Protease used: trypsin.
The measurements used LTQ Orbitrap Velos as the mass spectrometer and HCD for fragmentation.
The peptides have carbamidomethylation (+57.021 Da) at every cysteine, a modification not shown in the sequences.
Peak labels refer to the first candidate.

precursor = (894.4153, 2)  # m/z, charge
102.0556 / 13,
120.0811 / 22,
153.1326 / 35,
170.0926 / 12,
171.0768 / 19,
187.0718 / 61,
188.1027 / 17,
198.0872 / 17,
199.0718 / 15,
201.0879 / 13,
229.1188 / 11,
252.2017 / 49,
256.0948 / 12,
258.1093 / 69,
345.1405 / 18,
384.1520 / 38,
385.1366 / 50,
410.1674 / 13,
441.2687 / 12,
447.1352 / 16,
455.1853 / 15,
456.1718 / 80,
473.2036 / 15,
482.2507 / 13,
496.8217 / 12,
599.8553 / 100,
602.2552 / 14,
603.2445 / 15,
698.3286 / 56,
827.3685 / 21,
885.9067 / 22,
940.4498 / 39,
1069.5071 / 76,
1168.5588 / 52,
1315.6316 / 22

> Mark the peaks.
imm E = 102.0556, imm F = 120.0811, y1 = 153.1326, int. GE = 187.0718, a2 = 188.1027, b2-H2O = 198.0872, b2-NH3 = 199.0718, int. EA = 201.0879, int. VE = 229.1188, y2 = 252.2017, b3-NH3 = 256.0948, int. GEA = 258.1093, int. SGEA = 345.1405, b4-H2O = 384.1520, b4-NH3 = 385.1366, int. SEDD = 447.1352, b5-H2O = 455.1853, b5-NH3 = 456.1718, b5 = 473.2036, y4 = 482.2507, b6-H2O = 602.2552, b6-NH3 = 603.2445, y6 = 698.3286, y7 = 827.3685, precursor-NH3^2 = 885.9067, y8 = 940.4498, y9 = 1069.5071, y10 = 1168.5588, y11 = 1315.6316

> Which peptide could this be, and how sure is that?
QSGEAFVELESEDDVK(+6)
Match probability: 99%

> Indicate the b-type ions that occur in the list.
b5.

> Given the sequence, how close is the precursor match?
Error in ppm: -2.5 (calculated m/z 894.4175).

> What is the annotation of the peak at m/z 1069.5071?
m/z 1069.5071 is y9: the last 9 residues (ELESEDDVK), charge 1+.